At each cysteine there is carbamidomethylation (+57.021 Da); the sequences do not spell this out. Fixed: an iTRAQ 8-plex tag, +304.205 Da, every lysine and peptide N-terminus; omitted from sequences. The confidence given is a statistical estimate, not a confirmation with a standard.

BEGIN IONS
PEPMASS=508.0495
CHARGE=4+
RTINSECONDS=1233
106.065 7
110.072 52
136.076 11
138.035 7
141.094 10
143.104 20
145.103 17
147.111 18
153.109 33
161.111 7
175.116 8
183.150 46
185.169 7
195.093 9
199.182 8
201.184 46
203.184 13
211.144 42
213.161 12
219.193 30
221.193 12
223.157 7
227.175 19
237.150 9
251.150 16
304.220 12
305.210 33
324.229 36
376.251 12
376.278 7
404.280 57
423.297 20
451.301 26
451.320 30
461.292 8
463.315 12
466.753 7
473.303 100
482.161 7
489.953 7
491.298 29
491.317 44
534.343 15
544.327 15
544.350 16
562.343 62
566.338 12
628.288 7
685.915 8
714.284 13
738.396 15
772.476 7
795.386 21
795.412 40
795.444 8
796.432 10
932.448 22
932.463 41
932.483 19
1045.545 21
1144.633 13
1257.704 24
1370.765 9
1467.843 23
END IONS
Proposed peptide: VSAPLLVIHGGDDK
Probability: 99%
Formula: C77[13C]14H153N23[15N]2O26; Calculated monoisotopic mass: 2028.1829 Da; Bond coverage: 11 of 13; Measured neutral mass: 2028.169 Da; Residues whose order the peaks leave open: P4-L5, G11-D12
Identified fragments:
m/z 110.072: Imm-H
m/z 183.150: internal PL-CO
m/z 199.182: internal LL-CO
m/z 211.144: internal PL
m/z 213.161: internal LV
m/z 223.157: internal IH-CO
m/z 227.175: internal LL
m/z 251.150: internal IH
m/z 305.210: intact tag
m/z 324.229: internal PLL
m/z 404.280: b1
m/z 423.297: internal PLLV
m/z 451.320: y1
m/z 463.315: a2
m/z 473.303: b2-H2O
m/z 489.953: y11(3+)
m/z 491.317: b2
m/z 544.350: b3-H2O
m/z 562.343: b3
m/z 566.338: y2
m/z 738.396: y4
m/z 772.476: b5
m/z 795.412: y5
m/z 932.483: y6
m/z 1045.545: y7
m/z 1144.633: y8
m/z 1257.704: y9
m/z 1467.843: y11

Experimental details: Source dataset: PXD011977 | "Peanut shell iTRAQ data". The sample was sourced from Arachis hypogaea. The digesting enzyme was trypsin. Spectrometer: TripleTOF 5600.